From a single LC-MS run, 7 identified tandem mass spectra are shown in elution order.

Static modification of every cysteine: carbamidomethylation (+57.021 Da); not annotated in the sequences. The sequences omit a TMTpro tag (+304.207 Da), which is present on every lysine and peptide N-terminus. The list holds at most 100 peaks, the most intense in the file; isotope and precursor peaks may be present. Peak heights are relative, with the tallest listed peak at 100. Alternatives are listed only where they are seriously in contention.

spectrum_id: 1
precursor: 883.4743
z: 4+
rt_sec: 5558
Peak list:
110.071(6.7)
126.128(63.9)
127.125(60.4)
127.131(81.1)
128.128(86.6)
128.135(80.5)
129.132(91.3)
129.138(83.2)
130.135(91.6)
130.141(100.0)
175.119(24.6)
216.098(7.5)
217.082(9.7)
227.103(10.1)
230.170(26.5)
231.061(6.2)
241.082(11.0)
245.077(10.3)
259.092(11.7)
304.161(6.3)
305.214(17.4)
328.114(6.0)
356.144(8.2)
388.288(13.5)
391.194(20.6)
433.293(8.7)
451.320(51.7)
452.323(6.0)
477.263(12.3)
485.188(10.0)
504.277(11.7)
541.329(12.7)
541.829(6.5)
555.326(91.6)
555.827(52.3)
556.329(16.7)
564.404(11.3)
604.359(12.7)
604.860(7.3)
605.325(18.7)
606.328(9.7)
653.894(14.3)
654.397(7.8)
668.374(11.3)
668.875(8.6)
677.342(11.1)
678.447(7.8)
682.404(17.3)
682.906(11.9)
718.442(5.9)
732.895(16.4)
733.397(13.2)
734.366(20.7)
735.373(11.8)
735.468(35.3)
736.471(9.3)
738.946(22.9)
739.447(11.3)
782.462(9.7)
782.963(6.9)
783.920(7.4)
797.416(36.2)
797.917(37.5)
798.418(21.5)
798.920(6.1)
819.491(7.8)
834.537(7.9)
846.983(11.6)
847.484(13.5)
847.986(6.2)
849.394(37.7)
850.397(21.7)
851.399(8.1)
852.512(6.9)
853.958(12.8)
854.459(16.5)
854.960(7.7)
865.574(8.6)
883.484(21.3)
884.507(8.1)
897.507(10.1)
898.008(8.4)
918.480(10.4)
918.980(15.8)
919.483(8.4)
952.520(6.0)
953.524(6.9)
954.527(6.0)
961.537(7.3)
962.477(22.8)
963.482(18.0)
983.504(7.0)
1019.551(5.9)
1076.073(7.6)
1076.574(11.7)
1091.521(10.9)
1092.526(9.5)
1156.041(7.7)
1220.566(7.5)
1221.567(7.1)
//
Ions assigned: 451.320 y1 +K, 564.404 y2 +I, 678.447 y3 +N, 735.468 y4 +G, 834.537 y5 +V, 865.574 b2 +QK, 433.293 b2++, 604.359 b5++ +PMN, 653.894 b6++ +V, 682.404 b7++ +G, 738.946 b8++ +L, 782.462 b9++ +S, 846.983 b10++ +E, 897.507 b11++ +T, 961.537 b12++ +Q, 1076.073 b15++ +N(deam)GG, 718.442 y4-NH3, 305.214 whole tag, 126.128 reporter ion, 127.125 reporter ion, 127.131 reporter ion, 128.128 reporter ion, 128.135 reporter ion, 129.132 reporter ion, 129.138 reporter ion, 130.135 reporter ion, 130.141 reporter ion, 452.323 y1 isotope, 604.860 b5++ isotope, 654.397 b6++ isotope, 682.906 b7++ isotope, 736.471 y4 isotope, 739.447 b8++ isotope, 782.963 b9++ isotope, 847.484 b10++ isotope, 847.986 b10++ 2nd isotope, 898.008 b11++ isotope, 1076.574 b15++ isotope
Top hit: QKPMNVGLSETQN(deam)GGMSQEAVGNIK (confidence 90%)
Precursor error: -0.3 ppm
Residues the ladder does not order: Q1-K2, P3-N5, N13-G15, M16-A20

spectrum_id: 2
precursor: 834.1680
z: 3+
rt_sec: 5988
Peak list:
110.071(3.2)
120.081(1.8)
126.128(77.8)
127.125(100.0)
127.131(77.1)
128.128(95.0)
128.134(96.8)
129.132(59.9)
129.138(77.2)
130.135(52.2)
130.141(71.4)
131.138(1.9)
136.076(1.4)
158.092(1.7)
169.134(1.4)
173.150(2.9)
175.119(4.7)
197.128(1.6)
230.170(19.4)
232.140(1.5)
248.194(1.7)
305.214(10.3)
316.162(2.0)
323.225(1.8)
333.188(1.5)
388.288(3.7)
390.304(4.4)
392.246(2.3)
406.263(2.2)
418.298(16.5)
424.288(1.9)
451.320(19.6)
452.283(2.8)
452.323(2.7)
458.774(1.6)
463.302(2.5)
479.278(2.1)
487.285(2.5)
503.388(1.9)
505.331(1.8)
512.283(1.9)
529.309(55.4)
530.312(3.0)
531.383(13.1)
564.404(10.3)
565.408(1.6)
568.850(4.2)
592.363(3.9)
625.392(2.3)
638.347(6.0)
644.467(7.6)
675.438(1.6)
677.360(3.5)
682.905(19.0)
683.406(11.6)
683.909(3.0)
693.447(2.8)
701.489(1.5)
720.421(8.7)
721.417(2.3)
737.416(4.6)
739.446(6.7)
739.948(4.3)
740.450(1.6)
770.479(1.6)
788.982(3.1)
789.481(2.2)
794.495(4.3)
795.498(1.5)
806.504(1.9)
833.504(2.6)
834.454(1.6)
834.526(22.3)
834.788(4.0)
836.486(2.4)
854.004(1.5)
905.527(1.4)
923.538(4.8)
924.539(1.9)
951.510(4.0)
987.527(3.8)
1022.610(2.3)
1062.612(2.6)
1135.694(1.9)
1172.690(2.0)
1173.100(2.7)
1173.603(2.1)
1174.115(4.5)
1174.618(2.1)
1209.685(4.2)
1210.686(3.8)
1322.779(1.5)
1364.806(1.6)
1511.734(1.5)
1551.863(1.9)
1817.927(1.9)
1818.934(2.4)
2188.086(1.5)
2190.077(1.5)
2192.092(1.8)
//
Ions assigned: 451.320 y1 +K, 564.404 y2 +I, 693.447 y3 +E, 794.495 y4 +T, 923.538 y5 +E, 1022.610 y6 +V, 1135.694 y7 +L, 406.263 b1 +T, 463.302 b3++ +KS, 568.850 b5++ +PN, 625.392 b6++ +L, 1364.806 b7 +D, 682.905 b7++, 739.446 b8++ +L, 788.982 b9++ +V, 675.438 y3-H2O, 905.527 y5-H2O, 305.214 whole tag, 126.128 reporter ion, 127.125 reporter ion, 127.131 reporter ion, 128.128 reporter ion, 128.134 reporter ion, 129.132 reporter ion, 129.138 reporter ion, 130.135 reporter ion, 130.141 reporter ion, 131.138 reporter ion, 452.323 y1 isotope, 565.408 y2 isotope, 683.406 b7++ isotope, 683.909 b7++ 2nd isotope, 739.948 b8++ isotope, 740.450 b8++ 2nd isotope, 789.481 b9++ isotope, 795.498 y4 isotope, 924.539 y5 isotope
Top hit: TKSPNLDLVETEIK selected as M+1 (confidence 99%)
Residues the ladder does not order: K2-S3, P4-N5

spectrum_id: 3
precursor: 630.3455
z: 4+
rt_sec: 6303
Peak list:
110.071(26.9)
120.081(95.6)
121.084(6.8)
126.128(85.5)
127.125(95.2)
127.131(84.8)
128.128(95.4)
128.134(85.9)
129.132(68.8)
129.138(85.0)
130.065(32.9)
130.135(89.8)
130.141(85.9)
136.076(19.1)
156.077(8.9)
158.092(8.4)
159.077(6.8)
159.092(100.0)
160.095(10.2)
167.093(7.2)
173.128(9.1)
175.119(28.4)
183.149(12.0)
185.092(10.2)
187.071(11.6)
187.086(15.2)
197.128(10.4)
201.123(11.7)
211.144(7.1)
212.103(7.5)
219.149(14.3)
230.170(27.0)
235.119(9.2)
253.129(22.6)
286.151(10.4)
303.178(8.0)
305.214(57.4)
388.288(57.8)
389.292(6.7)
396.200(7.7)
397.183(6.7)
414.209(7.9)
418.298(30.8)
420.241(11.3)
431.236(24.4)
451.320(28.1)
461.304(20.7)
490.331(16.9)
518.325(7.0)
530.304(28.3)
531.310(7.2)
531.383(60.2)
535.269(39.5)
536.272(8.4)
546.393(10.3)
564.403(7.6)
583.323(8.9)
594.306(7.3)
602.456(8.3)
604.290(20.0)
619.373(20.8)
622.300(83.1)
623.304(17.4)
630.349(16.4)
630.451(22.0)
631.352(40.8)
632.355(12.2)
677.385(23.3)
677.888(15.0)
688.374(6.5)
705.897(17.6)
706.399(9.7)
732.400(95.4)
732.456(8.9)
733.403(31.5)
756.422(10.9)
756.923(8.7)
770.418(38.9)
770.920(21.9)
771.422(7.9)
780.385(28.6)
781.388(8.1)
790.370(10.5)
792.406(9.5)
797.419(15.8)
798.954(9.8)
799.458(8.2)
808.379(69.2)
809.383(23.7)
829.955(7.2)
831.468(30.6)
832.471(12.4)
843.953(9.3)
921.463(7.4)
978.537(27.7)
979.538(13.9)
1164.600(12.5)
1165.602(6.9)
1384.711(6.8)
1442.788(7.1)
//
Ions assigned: 175.119 y1 +R, 303.178 y2 +Q, 431.236 y3 +Q, 530.304 y4 +V, 732.400 y6 +TT, 831.468 y7 +V, 978.537 y8 +F, 1164.600 y10 +GE, 798.954 y11++ +K, 420.241 b1 +D, 535.269 b2 +D, 622.300 b3 +S, 808.379 b4 +W, 921.463 b5 +L, 677.385 b6++ +K, 705.897 b7++ +G, 770.418 b8++ +E, 843.953 b9++ +F, 158.092 y1-NH3, 286.151 y2-NH3, 414.209 y3-NH3, 604.290 b3-H2O, 790.370 b4-H2O, 594.306 a3, 780.385 a4, 159.077 int. GE-CO, 173.128 int. VT-CO, 187.071 int. GE, 201.123 int. VT, 490.331 int. KG, 546.393 int. LK, 619.373 int. KGE, 732.456 int. LKGE, 120.081 imm. F, 159.092 imm. W, 305.214 whole tag, 126.128 reporter ion, 127.125 reporter ion, 127.131 reporter ion, 128.128 reporter ion, 128.134 reporter ion, 129.132 reporter ion, 129.138 reporter ion, 130.135 reporter ion, 130.141 reporter ion, 121.084 imm. F isotope, 160.095 imm. W isotope, 531.310 y4 isotope, 536.272 b2 isotope, 623.304 b3 isotope, 677.888 b6++ isotope, 706.399 b7++ isotope, 733.403 y6 isotope, 770.920 b8++ isotope, 771.422 b8++ 2nd isotope, 781.388 a4 isotope, 799.458 y11++ isotope, 809.383 b4 isotope, 832.471 y7 isotope, 979.538 y8 isotope, 1165.602 y10 isotope
Top hit: DDSWLKGEFVTTVQQR selected as M+1 (confidence 99%)
Residues the ladder does not order: none

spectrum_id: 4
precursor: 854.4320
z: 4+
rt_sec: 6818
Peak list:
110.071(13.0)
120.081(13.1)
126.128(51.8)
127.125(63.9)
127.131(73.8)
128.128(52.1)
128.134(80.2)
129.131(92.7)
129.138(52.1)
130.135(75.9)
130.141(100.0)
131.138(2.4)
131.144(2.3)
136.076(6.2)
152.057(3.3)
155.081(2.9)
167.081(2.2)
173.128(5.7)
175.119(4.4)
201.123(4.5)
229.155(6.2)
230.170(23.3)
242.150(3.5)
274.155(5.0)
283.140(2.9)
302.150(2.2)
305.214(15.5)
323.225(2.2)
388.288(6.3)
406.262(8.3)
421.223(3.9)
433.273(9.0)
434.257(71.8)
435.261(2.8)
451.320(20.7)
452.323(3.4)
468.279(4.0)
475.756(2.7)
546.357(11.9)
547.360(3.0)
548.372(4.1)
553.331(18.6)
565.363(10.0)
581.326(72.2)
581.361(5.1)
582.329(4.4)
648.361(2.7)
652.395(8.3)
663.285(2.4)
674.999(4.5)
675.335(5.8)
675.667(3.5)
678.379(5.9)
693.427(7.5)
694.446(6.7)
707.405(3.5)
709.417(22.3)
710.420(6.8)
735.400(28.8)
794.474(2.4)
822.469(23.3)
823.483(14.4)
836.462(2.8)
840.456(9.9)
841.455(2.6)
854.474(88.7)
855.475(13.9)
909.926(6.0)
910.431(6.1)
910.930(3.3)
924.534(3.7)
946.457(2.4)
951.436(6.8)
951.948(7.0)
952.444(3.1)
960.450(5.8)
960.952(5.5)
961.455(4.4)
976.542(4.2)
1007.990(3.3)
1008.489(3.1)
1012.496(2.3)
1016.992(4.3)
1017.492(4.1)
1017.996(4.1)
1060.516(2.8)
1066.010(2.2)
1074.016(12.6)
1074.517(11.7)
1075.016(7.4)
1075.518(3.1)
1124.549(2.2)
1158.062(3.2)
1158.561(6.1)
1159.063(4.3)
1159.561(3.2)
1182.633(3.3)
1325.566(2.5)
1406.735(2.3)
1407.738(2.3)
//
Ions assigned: 451.320 y1 +K, 565.363 y2 +N, 652.395 y3 +S, 709.417 y4 +G, 840.456 y5 +M, 433.273 b1 +Q, 546.357 b2 +I, 693.427 b3 +F, 822.469 b4 +E, 976.542 b6 +PG, 1406.735 b10, 909.926 b13++ +HCD, 960.450 b14++ +T, 1016.992 b15++ +L, 1074.016 b16++ +N, 475.756 y6-H2O++, 1060.516 y16-NH3++, 1007.990 b15-H2O++, 1158.062 b18-H2O++, 1158.561 b18-NH3++, 794.474 a4, 110.071 imm. H, 120.081 imm. F, 305.214 whole tag, 126.128 reporter ion, 127.125 reporter ion, 127.131 reporter ion, 128.128 reporter ion, 128.134 reporter ion, 129.131 reporter ion, 129.138 reporter ion, 130.135 reporter ion, 130.141 reporter ion, 131.138 reporter ion, 131.144 reporter ion, 452.323 y1 isotope, 547.360 b2 isotope, 710.420 y4 isotope, 841.455 y5 isotope, 910.431 b13++ isotope, 910.930 b13++ 2nd isotope, 960.952 b14++ isotope, 961.455 b14++ 2nd isotope, 1008.489 b15-H2O++ isotope, 1017.492 b15++ isotope, 1017.996 b15++ 2nd isotope, 1074.517 b16++ isotope, 1075.016 b16++ 2nd isotope, 1075.518 b16++ 3rd isotope, 1159.063 b18-NH3++ isotope, 1159.561 b18-NH3++ 2nd isotope, 1407.738 b10 isotope
Top hit: QIFEPGLGMEHCDTLNVSLQMGSNK selected as M+1 (confidence 90%)
Residues the ladder does not order: P5-G6, L7-E10, H11-D13, V17-Q20

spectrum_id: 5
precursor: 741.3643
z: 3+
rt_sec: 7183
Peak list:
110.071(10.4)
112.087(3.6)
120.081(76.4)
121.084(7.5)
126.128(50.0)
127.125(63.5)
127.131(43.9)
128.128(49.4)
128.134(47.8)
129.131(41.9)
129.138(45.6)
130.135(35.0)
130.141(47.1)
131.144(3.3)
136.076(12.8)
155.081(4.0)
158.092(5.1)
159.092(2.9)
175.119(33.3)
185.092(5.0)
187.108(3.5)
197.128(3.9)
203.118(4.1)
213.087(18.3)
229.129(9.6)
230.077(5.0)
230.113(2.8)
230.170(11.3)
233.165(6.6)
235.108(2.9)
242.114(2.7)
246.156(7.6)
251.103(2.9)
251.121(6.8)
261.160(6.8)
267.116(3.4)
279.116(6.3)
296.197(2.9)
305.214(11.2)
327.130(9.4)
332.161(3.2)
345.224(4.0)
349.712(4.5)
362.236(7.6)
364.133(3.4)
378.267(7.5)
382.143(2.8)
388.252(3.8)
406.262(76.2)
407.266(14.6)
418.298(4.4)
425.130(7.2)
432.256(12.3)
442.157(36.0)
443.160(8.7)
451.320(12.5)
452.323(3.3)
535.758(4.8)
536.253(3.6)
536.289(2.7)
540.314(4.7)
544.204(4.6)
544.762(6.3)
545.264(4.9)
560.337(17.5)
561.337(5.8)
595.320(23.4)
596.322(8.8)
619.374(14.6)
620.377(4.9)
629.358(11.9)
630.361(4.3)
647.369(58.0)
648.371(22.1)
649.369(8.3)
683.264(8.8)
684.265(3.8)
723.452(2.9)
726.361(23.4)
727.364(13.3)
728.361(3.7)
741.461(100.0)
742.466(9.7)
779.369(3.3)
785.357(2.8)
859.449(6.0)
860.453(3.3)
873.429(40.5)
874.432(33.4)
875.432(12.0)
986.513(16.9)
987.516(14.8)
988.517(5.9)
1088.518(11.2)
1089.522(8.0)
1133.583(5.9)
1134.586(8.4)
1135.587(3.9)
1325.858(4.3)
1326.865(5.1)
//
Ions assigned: 175.119 y1 +R, 246.156 y2 +A, 345.224 y3 +V, 432.256 y4 +S, 595.320 y5 +Y, 726.361 y6 +M, 873.429 y7 +F, 986.513 y8 +L, 1133.583 y9 +F, 406.262 b1 +T, 560.337 b3 +PG, 647.369 b4 +S, 859.449 b6 +PD, 1088.518 b8 +ND, 158.092 y1-NH3, 229.129 y2-NH3, 629.358 b4-H2O, 378.267 a1, 619.374 a4, 155.081 int. PG, 185.092 int. SP, 187.108 int. SV, 213.087 int. PD, 230.077 int. DN, 233.165 int. FL-CO, 242.114 int. PGS, 251.103 int. YS, 251.121 int. FM-CO, 261.160 int. FL, 279.116 int. FM, 327.130 int. PDN, 364.133 int. MYS-H2O, 382.143 int. MYS, 442.157 int. PDND, 112.087 imm. R-NH3, 120.081 imm. F, 136.076 imm. Y, 305.214 whole tag, 126.128 reporter ion, 127.125 reporter ion, 127.131 reporter ion, 128.128 reporter ion, 128.134 reporter ion, 129.131 reporter ion, 129.138 reporter ion, 130.135 reporter ion, 130.141 reporter ion, 131.144 reporter ion, 121.084 imm. F isotope, 407.266 b1 isotope, 443.160 int. PDND isotope, 561.337 b3 isotope, 596.322 y5 isotope, 620.377 a4 isotope, 630.361 b4-H2O isotope, 648.371 b4 isotope, 649.369 b4 2nd isotope, 727.364 y6 isotope, 728.361 y6 2nd isotope, 860.453 b6 isotope, 874.432 y7 isotope, 875.432 y7 2nd isotope, 987.516 y8 isotope, 988.517 y8 2nd isotope, 1089.522 b8 isotope, 1134.586 y9 isotope, 1135.587 y9 2nd isotope
Top hit: TPGSPDNDFLFMYSVAR selected as M+1 (confidence 90%)
Residues the ladder does not order: P2-G3, P5-D6, N7-D8

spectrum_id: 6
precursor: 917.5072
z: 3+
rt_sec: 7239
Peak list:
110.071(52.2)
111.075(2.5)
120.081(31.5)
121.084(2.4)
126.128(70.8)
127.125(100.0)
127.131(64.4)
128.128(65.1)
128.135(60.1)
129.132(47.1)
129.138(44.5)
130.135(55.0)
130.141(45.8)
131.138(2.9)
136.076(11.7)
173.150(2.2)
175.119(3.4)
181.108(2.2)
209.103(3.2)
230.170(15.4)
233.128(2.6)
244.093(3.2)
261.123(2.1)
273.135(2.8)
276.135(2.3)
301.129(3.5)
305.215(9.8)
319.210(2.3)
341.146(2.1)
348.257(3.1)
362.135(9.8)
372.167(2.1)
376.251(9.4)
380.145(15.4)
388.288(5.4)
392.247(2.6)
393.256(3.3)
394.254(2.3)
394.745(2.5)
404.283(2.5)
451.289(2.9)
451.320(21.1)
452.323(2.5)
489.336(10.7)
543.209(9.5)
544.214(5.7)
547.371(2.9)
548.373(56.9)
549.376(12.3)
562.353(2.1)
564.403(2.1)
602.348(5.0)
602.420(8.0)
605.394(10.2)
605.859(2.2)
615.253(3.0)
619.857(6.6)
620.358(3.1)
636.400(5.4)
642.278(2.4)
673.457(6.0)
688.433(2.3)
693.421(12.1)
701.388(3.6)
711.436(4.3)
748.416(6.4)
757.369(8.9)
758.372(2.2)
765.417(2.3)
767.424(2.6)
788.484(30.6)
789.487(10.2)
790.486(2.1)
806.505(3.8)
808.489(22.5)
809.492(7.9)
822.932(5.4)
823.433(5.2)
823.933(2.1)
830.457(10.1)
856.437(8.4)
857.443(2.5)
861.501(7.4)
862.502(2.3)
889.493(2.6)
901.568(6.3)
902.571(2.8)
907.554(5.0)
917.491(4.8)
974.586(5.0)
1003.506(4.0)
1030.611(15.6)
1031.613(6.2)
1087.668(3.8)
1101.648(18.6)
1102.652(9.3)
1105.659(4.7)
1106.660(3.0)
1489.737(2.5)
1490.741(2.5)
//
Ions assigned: 451.320 y1 +K, 548.373 y2 +P, 711.436 y3 +Y, 808.489 y4 +P, 1105.659 y7 +PSL, 376.251 b1 +A, 489.336 b2 +L, 602.420 b3 +L, 673.457 b4 +A, 788.484 b5 +D, 901.568 b6 +I, 1030.611 b7 +E, 1101.648 b8 +A, 619.857 b9++ +H, 701.388 b10++ +Y, 765.417 b11++ +Q, 822.932 b12++ +D, 693.421 y3-H2O, 348.257 a1, 181.108 int. AH-CO, 209.103 int. AH, 233.128 int. PY-CO, 244.093 int. QD, 261.123 int. PY, 273.135 int. HY-CO, 301.129 int. HY, 341.146 int. QDP, 372.167 int. AHY, 544.214 int. HYQD, 110.071 imm. H, 136.076 imm. Y, 305.215 whole tag, 126.128 reporter ion, 127.125 reporter ion, 127.131 reporter ion, 128.128 reporter ion, 128.135 reporter ion, 129.132 reporter ion, 129.138 reporter ion, 130.135 reporter ion, 130.141 reporter ion, 131.138 reporter ion, 111.075 imm. H isotope, 452.323 y1 isotope, 549.376 y2 isotope, 620.358 b9++ isotope, 789.487 b5 isotope, 790.486 b5 2nd isotope, 809.492 y4 isotope, 823.433 b12++ isotope, 823.933 b12++ 2nd isotope, 902.571 b6 isotope, 1031.613 b7 isotope, 1102.652 b8 isotope, 1106.660 y7 isotope
Top hit: ALLADIEAHYQDPSLPYPK selected as M+1 (confidence 99%)
Residues the ladder does not order: P13-L15

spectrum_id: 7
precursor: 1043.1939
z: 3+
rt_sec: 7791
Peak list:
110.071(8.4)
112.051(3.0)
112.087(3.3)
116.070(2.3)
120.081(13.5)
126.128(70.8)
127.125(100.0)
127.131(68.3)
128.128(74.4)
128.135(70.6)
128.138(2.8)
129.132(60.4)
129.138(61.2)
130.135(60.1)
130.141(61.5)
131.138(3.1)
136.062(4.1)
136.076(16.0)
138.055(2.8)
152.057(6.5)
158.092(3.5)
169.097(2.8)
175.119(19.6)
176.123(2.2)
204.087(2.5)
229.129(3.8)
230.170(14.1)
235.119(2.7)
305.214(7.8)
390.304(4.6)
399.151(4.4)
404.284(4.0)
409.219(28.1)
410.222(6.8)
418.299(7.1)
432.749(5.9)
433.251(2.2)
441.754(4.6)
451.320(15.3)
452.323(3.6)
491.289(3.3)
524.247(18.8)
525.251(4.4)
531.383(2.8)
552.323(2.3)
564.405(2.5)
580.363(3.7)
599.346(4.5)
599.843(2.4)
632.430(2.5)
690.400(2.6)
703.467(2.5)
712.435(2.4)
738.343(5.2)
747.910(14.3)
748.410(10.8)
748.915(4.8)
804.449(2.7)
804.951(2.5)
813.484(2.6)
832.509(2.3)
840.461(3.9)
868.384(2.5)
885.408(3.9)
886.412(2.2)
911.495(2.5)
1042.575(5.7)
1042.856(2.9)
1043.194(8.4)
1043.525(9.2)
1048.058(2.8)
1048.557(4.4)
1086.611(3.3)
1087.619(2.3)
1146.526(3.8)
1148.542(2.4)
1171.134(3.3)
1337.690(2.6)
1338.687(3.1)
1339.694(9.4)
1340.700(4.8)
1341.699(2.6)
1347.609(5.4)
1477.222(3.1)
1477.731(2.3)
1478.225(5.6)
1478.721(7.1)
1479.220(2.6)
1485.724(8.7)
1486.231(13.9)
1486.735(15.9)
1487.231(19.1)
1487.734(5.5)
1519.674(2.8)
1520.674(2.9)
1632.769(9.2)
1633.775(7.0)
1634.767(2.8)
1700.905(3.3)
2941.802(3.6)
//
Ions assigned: 175.119 y1 +R, 409.219 y3 +YA, 524.247 y4 +D, 738.343 y6 +VD, 885.408 y7 +F, 1146.526 y9 +NF, 1347.609 y11 +SN, 1519.674 y13 +TA, 1632.769 y14 +L, 418.299 b1 +I, 531.383 b2 +L, 632.430 b3 +T, 703.467 b4 +A, 832.509 b5 +E, 552.323 b7++ +RD, 690.400 b9++ +YL, 747.910 b10++ +D, 804.449 b11++ +L, 1048.058 b16++, 158.092 y1-NH3, 229.129 y2-NH3, 868.384 y7-NH3, 1086.611 b7-NH3, 390.304 a1, 1042.856 prec+++, 112.087 imm. R-NH3, 120.081 imm. F, 136.076 imm. Y, 305.214 whole tag, 126.128 reporter ion, 127.125 reporter ion, 127.131 reporter ion, 128.128 reporter ion, 128.135 reporter ion, 128.138 reporter ion, 129.132 reporter ion, 129.138 reporter ion, 130.135 reporter ion, 130.141 reporter ion, 131.138 reporter ion, 176.123 y1 isotope, 410.222 y3 isotope, 525.251 y4 isotope, 748.410 b10++ isotope, 748.915 b10++ 2nd isotope, 804.951 b11++ isotope, 886.412 y7 isotope, 1043.194 prec+++ isotope, 1043.525 prec+++ 2nd isotope, 1048.557 b16++ isotope, 1087.619 b7-NH3 isotope, 1520.674 y13 isotope, 1633.775 y14 isotope, 1634.767 y14 2nd isotope
Top hit: ILTAERDYLDLTASNNFFVDDYAR selected as M+1 (confidence 99%)
Residues the ladder does not order: R6-D7, Y8-L9, T12-A13, S14-N15, V19-D20, Y22-A23

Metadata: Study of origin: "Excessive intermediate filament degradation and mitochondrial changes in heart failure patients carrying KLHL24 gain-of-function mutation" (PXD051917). Sample species: Homo sapiens. The study asks how a gain-of-function mutation in the ubiquitin ligase adaptor KLHL24 causes heart failure. It compares patient-derived induced pluripotent stem cell cardiomyocytes carrying the mutation with gene-repaired isogenic controls by TMT proteomics, and patient left ventricle tissue with control tissue by label-free proteomics. Protease used: trypsin. Mass spectrometer: Orbitrap Exploris 480. Fragmentation method: HCD.